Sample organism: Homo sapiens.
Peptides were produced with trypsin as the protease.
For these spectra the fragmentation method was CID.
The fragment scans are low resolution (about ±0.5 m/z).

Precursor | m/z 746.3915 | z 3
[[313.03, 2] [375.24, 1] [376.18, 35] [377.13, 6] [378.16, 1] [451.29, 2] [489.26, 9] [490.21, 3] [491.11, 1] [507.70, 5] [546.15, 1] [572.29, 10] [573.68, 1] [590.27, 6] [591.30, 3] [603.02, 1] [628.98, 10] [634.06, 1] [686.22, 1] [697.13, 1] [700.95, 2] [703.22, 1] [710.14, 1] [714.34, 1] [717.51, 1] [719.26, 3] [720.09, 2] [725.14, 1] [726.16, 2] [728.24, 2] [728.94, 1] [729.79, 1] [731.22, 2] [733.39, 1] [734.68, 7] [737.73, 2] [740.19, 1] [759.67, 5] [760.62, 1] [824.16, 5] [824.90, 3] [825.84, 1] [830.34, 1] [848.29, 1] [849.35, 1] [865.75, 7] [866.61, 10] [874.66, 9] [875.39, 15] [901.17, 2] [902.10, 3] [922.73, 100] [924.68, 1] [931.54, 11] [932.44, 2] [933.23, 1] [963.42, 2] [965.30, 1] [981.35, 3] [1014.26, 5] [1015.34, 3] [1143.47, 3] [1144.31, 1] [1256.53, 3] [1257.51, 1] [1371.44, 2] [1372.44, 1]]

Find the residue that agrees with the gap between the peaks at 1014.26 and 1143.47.
Delta = 129.21; match: glutamate (E) (residue mass 129.04).

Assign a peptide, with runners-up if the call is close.
(tmt)-DSNPEEIEIDFETLK(tmt) (confidence 99%)

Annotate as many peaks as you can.
y1 376.18, y2 489.26, y3 590.27, y4 719.26, y6 981.35, b6 901.17, b7 1014.26, b7^2+ 507.70, b8 1143.47, b9 1256.53, b9^2+ 628.98, b13^2+ 875.39, b14^2+ 931.54, y6-H2O 963.42, b13-H2O^2+ 865.75, b14-H2O^2+ 922.73, b8^2+ or y3-H2O 572.29, y1 isotope 377.13, y2 isotope 490.21, y3 isotope 591.30, b7 isotope 1015.34, b8 isotope 1144.31, b9 isotope 1257.51